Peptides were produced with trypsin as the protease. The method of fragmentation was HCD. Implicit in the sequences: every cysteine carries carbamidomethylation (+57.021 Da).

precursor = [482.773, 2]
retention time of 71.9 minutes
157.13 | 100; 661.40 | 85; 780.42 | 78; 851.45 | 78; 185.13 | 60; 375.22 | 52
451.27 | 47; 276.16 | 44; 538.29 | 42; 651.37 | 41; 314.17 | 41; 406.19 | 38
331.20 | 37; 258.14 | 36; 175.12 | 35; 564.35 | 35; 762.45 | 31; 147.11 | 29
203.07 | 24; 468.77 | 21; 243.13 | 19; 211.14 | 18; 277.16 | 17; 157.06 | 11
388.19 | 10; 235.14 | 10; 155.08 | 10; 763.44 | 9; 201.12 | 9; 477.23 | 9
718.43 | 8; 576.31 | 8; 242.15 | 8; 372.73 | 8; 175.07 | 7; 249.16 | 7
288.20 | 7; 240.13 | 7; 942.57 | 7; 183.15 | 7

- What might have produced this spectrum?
  1) LAELYVEK (99%)

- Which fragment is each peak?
  147.11 y1+, 276.16 y2+, 375.22 y3+, 538.29 y4+, 651.37 y5+, 780.42 y6+, 851.45 y7+, 185.13 b2+, 314.17 b3+, 258.14 y2-H2O+, 157.13 a2+, 243.13 int EL, 249.16 int LY-CO, 277.16 int LY, 388.19 int ELY-H2O, 406.19 int ELY, 477.23 int AELY